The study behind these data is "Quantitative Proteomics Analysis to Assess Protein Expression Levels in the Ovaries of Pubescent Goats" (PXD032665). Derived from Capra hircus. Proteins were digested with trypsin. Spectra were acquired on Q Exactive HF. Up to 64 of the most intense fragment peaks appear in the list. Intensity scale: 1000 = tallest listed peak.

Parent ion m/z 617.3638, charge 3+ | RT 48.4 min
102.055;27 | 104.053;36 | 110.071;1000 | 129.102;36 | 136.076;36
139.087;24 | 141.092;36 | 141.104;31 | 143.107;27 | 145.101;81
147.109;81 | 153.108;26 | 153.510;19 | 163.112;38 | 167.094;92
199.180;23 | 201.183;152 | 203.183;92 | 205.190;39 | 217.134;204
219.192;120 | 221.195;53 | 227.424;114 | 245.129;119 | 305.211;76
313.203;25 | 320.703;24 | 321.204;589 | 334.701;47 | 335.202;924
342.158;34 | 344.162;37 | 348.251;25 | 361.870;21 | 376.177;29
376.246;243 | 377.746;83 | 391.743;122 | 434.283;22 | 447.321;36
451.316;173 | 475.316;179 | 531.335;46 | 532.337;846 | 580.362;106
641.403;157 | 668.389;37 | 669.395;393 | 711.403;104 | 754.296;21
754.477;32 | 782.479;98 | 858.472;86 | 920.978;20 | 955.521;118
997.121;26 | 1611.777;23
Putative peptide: (itraq8)-AVGHLIPFMEK(itraq8) (confidence 0.99)
Modified residues: an iTRAQ 8-plex tag on the N-terminus and an iTRAQ 8-plex tag on K11; Formula: C72[13C]14H140N20[15N]2O20S; Monoisotopic mass: 1849.0745 Da; Precursor error: -2.7 ppm; Intensity explained: 69%; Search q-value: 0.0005; Precursor neutral mass: 1849.070 Da
Explained peaks:
102.06  immonium E
104.05  immonium M
110.07  immonium H
217.13  internal PF-CO
245.13  internal PF
305.21  whole tag
335.20  b4 2+
348.25  a1
376.25  b1
391.74  b5 2+
447.32  a2
451.32  y1
475.32  b2
532.34  b3
580.36  y2
641.40  a4
669.40  b4
711.40  y3
782.48  b5
858.47  y4
955.52  y5